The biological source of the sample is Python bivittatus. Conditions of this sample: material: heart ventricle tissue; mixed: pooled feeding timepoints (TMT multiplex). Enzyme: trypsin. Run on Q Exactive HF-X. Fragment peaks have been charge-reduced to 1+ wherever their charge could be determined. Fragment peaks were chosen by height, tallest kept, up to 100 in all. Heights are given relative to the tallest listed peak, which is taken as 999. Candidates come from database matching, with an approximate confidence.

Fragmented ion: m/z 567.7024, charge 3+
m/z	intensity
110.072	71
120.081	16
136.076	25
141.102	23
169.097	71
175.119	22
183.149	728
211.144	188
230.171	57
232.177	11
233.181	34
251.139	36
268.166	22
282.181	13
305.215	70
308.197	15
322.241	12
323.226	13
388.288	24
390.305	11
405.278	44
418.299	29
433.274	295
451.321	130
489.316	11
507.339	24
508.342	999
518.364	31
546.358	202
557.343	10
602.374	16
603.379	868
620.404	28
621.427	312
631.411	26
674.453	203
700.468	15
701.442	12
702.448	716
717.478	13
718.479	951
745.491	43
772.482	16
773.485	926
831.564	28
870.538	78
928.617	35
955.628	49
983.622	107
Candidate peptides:
1. [TMTpro]-QIGVAPLPIGK[TMTpro], probability 0.99
Mods: a TMTpro tag on the N-terminus and a TMTpro tag on K11 | Elemental formula: C67[13C]14H139N15[15N]4O19 | Matched intensity: 93% | Cleavages seen: 10 of 10 | Precursor neutral mass: 1700.085 Da | Order taken from the database: none
Labelled peaks: 141.102 = internal-AP-CO, 169.097 = internal-AP, 183.149 = internal-PL-CO, 211.144 = internal-PL, 268.166 = internal-VAP, 282.181 = internal-APL, 305.215 = whole tag, 308.197 = internal-PLP, 405.278 = a1, 433.274 = b1, 451.321 = y1, 508.342 = y2, 518.364 = a2, 546.358 = b2, 603.379 = b3, 621.427 = y3, 674.453 = a4, 700.468 = y4-H2O, 702.448 = b4, 718.479 = y4, 745.491 = a5, 773.485 = b5, 831.564 = y5, 870.538 = b6, 928.617 = y6, 955.628 = a7, 983.622 = b7